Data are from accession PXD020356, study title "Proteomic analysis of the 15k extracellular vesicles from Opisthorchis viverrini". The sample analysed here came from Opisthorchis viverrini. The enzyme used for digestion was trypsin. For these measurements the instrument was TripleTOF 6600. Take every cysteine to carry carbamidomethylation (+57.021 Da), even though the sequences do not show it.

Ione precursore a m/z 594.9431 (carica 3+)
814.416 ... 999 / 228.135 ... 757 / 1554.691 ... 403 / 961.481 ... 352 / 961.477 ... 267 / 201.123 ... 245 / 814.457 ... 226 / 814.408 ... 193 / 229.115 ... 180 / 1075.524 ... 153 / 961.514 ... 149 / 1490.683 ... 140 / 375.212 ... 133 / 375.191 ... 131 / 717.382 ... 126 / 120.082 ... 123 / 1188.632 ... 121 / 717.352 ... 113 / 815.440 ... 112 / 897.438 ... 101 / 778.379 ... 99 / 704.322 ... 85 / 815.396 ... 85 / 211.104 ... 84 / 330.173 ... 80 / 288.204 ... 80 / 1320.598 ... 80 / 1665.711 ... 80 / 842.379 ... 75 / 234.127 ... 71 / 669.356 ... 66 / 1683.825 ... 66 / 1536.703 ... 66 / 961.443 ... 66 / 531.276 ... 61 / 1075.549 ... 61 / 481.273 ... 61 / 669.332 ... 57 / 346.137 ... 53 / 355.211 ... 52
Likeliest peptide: VEFSEFM[Oxidation]DLWQHAK, 0.90
Mods: oxidation on M7
Chemical formula: C82H115N19O24S
Theoretical neutral mass: 1781.8083 Da
Precursor mass error: -0.5 ppm
Backbone bonds with an ion: 6 of 13
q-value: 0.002
Fragment matches:
814.416 ... 999 [n/a] / 228.135 ... 757 [n/a] / 1554.691 ... 403 [y12] / 961.481 ... 352 [n/a] / 961.477 ... 267 [n/a] / 201.123 ... 245 [a2] / 814.457 ... 226 [n/a] / 814.408 ... 193 [n/a] / 229.115 ... 180 [b2] / 1075.524 ... 153 [n/a] / 961.514 ... 149 [n/a] / 1490.683 ... 140 [n/a] / 375.212 ... 133 [n/a] / 375.191 ... 131 [n/a] / 717.382 ... 126 [n/a] / 120.082 ... 123 [imm. F] / 1188.632 ... 121 [n/a] / 717.352 ... 113 [n/a] / 815.440 ... 112 [n/a] / 897.438 ... 101 [n/a] / 778.379 ... 99 [n/a] / 704.322 ... 85 [y11(2+)] / 815.396 ... 85 [n/a] / 211.104 ... 84 [b2-H2O] / 330.173 ... 80 [n/a] / 288.204 ... 80 [n/a] / 1320.598 ... 80 [y10] / 1665.711 ... 80 [y13-H2O] / 842.379 ... 75 [y13(2+)] / 234.127 ... 71 [n/a] / 669.356 ... 66 [y5] / 1683.825 ... 66 [n/a] / 1536.703 ... 66 [y12-H2O] / 961.443 ... 66 [n/a] / 531.276 ... 61 [n/a] / 1075.549 ... 61 [n/a] / 481.273 ... 61 [n/a] / 669.332 ... 57 [n/a] / 346.137 ... 53 [n/a] / 355.211 ... 52 [y3]